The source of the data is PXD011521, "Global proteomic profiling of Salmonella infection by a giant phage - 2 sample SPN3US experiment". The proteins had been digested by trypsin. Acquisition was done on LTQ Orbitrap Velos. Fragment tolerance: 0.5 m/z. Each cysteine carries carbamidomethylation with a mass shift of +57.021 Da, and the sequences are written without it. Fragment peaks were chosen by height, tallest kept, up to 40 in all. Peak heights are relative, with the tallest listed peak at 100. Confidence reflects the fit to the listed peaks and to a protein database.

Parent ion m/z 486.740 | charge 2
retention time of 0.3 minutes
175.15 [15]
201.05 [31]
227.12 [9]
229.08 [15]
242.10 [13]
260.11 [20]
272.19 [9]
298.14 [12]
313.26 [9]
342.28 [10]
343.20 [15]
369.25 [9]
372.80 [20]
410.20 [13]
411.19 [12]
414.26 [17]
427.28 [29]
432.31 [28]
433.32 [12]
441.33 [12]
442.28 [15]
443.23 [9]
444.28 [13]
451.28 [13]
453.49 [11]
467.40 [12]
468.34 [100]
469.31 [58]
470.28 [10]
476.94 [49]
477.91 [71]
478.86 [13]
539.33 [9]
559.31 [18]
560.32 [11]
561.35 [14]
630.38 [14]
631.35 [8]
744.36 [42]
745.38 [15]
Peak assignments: 175.15 is y1+ +R; 444.28 is y4+ +TPA; 559.31 is y5+ +D; 630.38 is y6+ +A; 744.36 is y7+ +N; 372.80 is y7++; 229.08 is b2+ +DI; 414.26 is b4+ +NA; 427.28 is y4-NH3+; 201.05 is a2+; 343.20 is b3+ or y3+; 477.91 is precursor-H2O++; 745.38 is y7+ isotope
Peptide: DINADTPAR (confidence 99%)
Mods: none
Bonds covered: 5 of 8
Measured neutral mass: 971.465 Da
Order not fixed by the main ion series: D1-I2, T6-A8